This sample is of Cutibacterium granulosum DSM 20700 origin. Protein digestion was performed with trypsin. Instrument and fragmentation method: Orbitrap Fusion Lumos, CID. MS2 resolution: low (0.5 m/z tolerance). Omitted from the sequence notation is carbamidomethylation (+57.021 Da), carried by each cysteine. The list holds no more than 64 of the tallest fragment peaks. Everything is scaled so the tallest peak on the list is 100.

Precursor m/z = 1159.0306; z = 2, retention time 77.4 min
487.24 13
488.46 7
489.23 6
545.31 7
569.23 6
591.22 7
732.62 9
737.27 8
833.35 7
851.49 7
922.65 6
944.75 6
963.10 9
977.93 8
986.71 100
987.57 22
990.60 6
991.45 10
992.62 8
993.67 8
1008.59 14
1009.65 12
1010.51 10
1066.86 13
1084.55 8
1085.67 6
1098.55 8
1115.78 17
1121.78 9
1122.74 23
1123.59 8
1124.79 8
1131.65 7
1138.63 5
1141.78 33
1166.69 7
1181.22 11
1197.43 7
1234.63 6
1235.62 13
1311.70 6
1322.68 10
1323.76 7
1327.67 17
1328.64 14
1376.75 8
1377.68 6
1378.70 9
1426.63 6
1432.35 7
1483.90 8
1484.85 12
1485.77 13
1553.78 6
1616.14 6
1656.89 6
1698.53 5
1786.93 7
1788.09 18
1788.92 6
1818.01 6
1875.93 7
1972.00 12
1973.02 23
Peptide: WCPGCGDYSILSTFQGMLPK, 90%
Molecular formula: C103H153N25O30S3 | Mass error: +3.8 ppm | Measured neutral mass: 2316.047 Da | Stretches of unproven order: W1-C5, G6-D7, Y8-S9, S12-Q15, G16-K20
Fragment assignments: 545.31 is y5+; 833.35 is b7+; 990.60 is y9-H2O+; 991.45 is y9-NH3+; 992.62 is y9-NH3+ 13C; 1008.59 is y9+; 1121.78 is y10+; 1234.63 is y11+; 1378.70 is b12-H2O+; 1484.85 is y13+; 1485.77 is y13+ 13C; 1656.89 is y15+